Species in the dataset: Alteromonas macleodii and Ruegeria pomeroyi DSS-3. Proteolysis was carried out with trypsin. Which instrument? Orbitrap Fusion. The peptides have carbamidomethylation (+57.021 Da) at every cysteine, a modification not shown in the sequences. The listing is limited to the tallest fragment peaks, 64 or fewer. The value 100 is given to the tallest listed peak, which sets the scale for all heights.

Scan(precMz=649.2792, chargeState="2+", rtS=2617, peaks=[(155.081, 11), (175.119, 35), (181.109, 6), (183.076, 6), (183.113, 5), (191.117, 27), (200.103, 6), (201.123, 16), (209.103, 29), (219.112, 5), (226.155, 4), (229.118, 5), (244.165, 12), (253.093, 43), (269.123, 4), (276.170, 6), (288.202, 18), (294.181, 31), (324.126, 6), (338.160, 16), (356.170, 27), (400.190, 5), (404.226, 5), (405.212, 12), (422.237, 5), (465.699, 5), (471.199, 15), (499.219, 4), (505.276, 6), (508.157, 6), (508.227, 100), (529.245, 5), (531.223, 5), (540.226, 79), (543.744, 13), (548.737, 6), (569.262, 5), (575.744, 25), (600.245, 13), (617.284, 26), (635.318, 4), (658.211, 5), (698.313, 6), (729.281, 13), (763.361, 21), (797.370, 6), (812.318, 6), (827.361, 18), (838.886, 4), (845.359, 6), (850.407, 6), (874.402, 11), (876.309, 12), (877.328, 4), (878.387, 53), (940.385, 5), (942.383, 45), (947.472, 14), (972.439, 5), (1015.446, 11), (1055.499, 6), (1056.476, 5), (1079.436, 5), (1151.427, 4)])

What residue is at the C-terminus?
K, lysine.

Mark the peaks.
a2 191.117 | b2 219.112 | y2-H2O 276.170 | y2 294.181 | b3-H2O 338.160 | b3 356.170 | y3-H2O 404.226 | y3-NH3 405.212 | y3 422.237 | b4 471.199 | y4-CH4SO 505.276 | y8-CH4SO(2+) 508.227 | y8-H2O(2+) 531.223 | y8(2+) 540.226 | y9-CH4SO(2+) 543.744 | y9(2+) 575.744 | b5 600.245 | y5 698.313 | b6 729.281 | y6-CH4SO 763.361 | b7-CH4SO 812.318 | y6 827.361 | b7 876.309 | y7-CH4SO 878.387 | y7 942.383 | y8-CH4SO 1015.446 | y8 1079.436 | b9 1151.427

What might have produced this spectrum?
FAHDEEM(ox)QFK [high, 99%]

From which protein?
Aldolase (SPO1886, Q5LS82, Ruegeria pomeroyi), residues 15 to 24.

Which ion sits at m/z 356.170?
Ion: b3. m/z: 356.170. Corresponds to the first 3 residues (FAH), charge 1+.

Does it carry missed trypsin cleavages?
It has none.